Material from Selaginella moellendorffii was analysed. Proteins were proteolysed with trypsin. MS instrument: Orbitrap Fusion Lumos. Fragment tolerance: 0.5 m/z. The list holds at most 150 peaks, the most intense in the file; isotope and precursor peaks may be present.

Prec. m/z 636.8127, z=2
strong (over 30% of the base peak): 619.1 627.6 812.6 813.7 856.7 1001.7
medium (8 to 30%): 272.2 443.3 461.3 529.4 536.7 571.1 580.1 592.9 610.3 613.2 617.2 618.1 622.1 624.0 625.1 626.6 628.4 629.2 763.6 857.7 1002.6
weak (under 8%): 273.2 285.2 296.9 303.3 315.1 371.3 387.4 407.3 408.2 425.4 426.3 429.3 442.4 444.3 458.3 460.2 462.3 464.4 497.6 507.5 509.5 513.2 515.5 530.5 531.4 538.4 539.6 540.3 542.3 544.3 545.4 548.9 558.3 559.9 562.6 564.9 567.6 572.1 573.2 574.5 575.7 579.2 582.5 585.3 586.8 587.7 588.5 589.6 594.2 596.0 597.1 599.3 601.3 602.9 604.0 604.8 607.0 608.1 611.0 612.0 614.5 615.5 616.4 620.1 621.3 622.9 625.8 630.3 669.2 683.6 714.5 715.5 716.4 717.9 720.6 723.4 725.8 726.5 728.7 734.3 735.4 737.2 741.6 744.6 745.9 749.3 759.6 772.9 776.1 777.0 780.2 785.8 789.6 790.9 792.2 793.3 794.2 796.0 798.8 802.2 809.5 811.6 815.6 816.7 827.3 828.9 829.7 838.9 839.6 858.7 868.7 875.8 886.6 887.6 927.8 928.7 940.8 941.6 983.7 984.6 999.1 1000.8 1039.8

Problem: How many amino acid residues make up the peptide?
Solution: Peptide length = 13 residues.

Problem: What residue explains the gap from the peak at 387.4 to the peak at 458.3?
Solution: Gap of 70.9 observed, consistent with residue mass 71.0 for alanine (A).

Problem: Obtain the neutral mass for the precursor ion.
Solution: M = (m/z − 1.00728) × 2 = 1271.611 Da.

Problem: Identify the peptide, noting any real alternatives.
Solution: ASSSQPSVAADPR (prob. 99%)

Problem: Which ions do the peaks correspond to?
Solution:
272.2 y2
387.4 y3
443.3 b5-H2O
458.3 y4
461.3 b5
462.3 b5 isotope
529.4 y5
530.5 y5 isotope
558.3 b6
627.6 prec-H2O 2+
715.5 y7
812.6 y8
813.7 y8 isotope
886.6 b10
887.6 b10 isotope
1001.7 b11
1002.6 b11 isotope

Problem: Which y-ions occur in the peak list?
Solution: y2, y3, y4, y5, y7 and y8.

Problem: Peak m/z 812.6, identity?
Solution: m/z: 812.6 | Ion: y8 | Description: the last 8 residues (PSVAADPR), charge 1+

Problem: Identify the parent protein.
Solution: NADP-dependent oxidoreductase domain-containing protein (SELMODRAFT_92083, D8RFK5), residues 18 to 30 (shared; other genes: 1).